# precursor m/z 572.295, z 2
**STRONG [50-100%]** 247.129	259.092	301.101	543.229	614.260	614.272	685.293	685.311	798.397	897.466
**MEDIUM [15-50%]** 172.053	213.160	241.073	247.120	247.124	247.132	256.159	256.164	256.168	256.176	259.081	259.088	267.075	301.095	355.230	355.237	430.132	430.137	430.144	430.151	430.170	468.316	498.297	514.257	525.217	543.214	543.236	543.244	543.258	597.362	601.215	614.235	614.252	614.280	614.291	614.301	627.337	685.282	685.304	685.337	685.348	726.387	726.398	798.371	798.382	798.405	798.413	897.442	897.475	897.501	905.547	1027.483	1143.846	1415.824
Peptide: GAGGKPNCLVID (65%) or PEEVTELVLD (25%)
Interpreted peaks, assuming the first: 247.13 -> y2, 685.31 -> b8, 798.40 -> b9, 897.47 -> b10

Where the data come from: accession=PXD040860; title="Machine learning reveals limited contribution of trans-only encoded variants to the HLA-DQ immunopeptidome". Biological source: Homo sapiens. Sample details: run type: fraction series; strain: IHW09093; material: HLA-homozygous B lymphoblastoid cells; medium: RPMI with 15% fetal bovine serum and sodium pyruvate; extract: HLA-DQ-bound peptides (SPVL3 antibody affinity eluate); fraction: RP-HPLC fraction 28. No digest: the peptides were measured without adding a protease. The experiment used TripleTOF 5600 as its mass spectrometer.